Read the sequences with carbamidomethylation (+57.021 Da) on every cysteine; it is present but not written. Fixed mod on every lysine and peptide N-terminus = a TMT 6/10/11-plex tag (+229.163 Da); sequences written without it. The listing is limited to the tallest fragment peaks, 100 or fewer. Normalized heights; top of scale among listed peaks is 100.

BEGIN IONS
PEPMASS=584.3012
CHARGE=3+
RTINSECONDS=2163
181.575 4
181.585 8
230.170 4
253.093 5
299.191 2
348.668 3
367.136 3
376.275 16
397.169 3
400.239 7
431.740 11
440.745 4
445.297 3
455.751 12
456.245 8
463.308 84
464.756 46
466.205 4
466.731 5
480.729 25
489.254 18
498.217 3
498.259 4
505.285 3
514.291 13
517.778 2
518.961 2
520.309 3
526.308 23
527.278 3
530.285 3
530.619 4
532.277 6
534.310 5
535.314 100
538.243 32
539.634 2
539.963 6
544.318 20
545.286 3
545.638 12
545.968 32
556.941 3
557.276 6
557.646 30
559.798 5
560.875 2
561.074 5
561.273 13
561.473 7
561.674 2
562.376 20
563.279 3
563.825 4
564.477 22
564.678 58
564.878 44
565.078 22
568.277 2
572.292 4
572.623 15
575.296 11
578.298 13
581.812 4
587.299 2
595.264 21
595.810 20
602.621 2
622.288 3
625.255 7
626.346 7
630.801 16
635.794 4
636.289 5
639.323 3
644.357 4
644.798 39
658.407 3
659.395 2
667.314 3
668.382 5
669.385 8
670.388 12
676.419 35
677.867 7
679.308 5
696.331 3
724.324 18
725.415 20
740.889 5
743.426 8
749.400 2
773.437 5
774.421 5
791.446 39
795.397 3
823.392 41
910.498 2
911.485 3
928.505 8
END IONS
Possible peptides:
1. S(ph)NNVVHDNVSK 0.99
Formula: C65[13C]8H122N19[15N]2O26P
Marked peaks: 376.275 is y1+; 463.308 is y2+; 562.376 is y3+; 676.419 is y4+; 791.446 is y5+; 928.505 is y6+; 464.756 is y6++; 514.291 is y7++; 563.825 is y8++; 677.867 is y10++; 397.169 is b1+; 625.255 is b3+; 724.324 is b4+; 823.392 is b5+; 480.729 is b6++; 538.243 is b7++; 595.264 is b8++; 644.798 is b9++; 445.297 is y2-H2O+; 658.407 is y4-H2O+; 659.395 is y4-NH3+; 773.437 is y5-H2O+; 774.421 is y5-NH3+; 910.498 is y6-H2O+; 911.485 is y6-NH3+; 455.751 is y6-H2O++; 456.245 is y6-NH3++; 505.285 is y7-H2O++; 527.278 is b3-H3PO4+; 626.346 is b4-H3PO4+; 725.415 is b5-H3PO4+; 431.740 is b6-H3PO4++; 489.254 is b7-H3PO4++; 595.810 is b9-H3PO4++; 635.794 is b9-H2O++; 636.289 is b9-NH3++; 639.323 is b10-H3PO4++; 679.308 is b10-H2O++; 696.331 is a4+; 795.397 is a5+; 578.298 is p-H2O+++; 253.093 is int HD; 367.136 is int HDN; 466.205 is int VHDN; 230.170 is intact tag

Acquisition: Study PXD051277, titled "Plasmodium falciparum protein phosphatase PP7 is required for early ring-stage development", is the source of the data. Sample: Plasmodium falciparum 3D7. Recorded for this sample: strain: 3D7 DiCre PP7-HA:loxP; material: schizonts (saponin-lysed parasite pellet); medium: RPMI 1640 with Albumax II in human erythrocytes; extract: SMOAC phosphopeptide enrichment, basic reversed-phase fractionation; tmt channels: vehicle (DMSO) vs rapamycin-induced PP7 disruption, 5 each; fraction: fraction 4. Enzyme: trypsin. Spectra from Orbitrap Eclipse, fragmentation method CID.